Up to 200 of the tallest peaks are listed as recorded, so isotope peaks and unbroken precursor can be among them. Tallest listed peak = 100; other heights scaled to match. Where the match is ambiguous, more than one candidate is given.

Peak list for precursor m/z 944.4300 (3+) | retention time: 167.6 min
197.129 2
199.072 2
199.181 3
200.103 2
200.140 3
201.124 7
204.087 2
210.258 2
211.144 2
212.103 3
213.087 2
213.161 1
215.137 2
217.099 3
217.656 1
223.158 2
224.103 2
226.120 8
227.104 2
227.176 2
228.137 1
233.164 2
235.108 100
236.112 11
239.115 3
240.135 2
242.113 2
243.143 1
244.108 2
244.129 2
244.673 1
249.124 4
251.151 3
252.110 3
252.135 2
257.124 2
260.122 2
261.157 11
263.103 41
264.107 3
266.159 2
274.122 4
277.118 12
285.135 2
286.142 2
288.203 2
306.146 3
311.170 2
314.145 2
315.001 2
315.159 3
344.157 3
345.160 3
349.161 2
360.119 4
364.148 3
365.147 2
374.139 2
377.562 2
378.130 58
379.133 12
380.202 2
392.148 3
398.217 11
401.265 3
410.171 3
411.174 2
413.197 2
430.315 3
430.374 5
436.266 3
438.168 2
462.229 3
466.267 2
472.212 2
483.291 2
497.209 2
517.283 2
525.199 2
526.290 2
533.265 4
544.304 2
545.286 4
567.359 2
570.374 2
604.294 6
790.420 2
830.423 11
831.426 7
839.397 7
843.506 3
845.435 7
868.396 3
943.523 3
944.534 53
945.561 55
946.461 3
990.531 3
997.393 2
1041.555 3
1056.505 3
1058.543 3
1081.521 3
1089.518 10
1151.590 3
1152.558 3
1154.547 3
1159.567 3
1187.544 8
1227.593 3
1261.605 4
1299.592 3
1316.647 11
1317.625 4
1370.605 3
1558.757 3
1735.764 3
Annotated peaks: 261.157 (y2 +NK), 398.217 (y3 +H), 545.286 (y4 +F), 830.423 (y6 +RE), 1058.543 (y8 +ID), 1558.757 (y12), 263.103 (b2 +DF), 378.130 (b3 +D), 525.199 (b4 +F), 997.393 (b9), 244.129 (y2-17), 380.202 (y3-18), 1299.592 (y10-17), 360.119 (b3-18), 235.108 (a2), 200.103 (internal AQ), 249.124 (internal FE-28), 252.110 (internal HN), 257.124 (internal ANA), 277.118 (internal FE), 285.135 (internal FH), 314.145 (internal NAQ), 344.157 (internal SANA), 392.148 (internal DFE), 410.171 (internal FDF), 236.112 (a2 isotope), 264.107 (b2 isotope), 379.133 (b3 isotope), 831.426 (y6 isotope)
Best hit: DFDFESANAQFNKEEIDREFHNK via the M+1 peak
How sure: uncertain
Next best: DFDFESANAQ(deam)FNKEEIDREFHNK, outside chance; DFDFESANAQFN(deam)KEEIDREFHNK, outside chance; DFDFESAN(deam)AQFNKEEIDREFHNK, outside chance
Source protein: Protein LSM14 homolog A (LSM14A, Q8ND56)
Residues: 295-317
Taxon: Homo sapiens
Measured neutral mass: 2830.268 Da (M+1 peak)

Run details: The analysed material came from Homo sapiens. Experimental condition: material: eutopic endometrial stromal cells; method: SILAC spike-in standard, Q Exactive LC-MS/MS. Enzyme: trypsin. The data were collected using HCD fragmentation.